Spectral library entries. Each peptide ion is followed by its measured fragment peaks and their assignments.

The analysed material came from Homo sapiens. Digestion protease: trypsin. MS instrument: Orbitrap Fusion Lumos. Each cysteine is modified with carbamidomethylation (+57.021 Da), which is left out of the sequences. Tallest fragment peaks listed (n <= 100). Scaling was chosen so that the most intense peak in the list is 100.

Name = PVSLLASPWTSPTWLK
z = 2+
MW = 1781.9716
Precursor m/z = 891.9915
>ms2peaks
169.13  84 a2;
197.13  41 b2;
201.12  23;
228.14  14;
266.15  37 b3-H2O;
269.19  11;
273.48  11;
276.15  15;
282.18  19;
284.16  71 b3;
288.15  15;
314.20  21;
351.24  15;
356.20  13;
369.25  30 a4;
379.23  48 b4-H2O;
385.19  16 internal PWT;
397.25  50 b4;
413.21  50;
487.06  15;
510.33  17 b5;
526.30  23;
573.20  15;
603.25  19;
603.76  15;
612.26  25;
639.29  14;
644.38  62 y5;
731.41  39 y6;
746.29  13;
785.39  24;
826.89  14;
832.46  26 y7;
860.34  100;
898.48  32;
969.47  13;
1023.41  60;
1115.59  91 y9;
1121.58  14;
1136.49  19;
1140.59  64;
1202.63  39 y10;
1205.51  92;
1223.51  42;
1253.68  41;
1254.66  24;
1273.66  63 y11;
1275.69  17;
1282.21  15;
1294.58  35;
1322.59  54;
1352.75  22;
1387.75  17;
1393.67  20;
1421.65  23;
1586.84  14 y14;
1587.88  20
//
P(correct): 0.99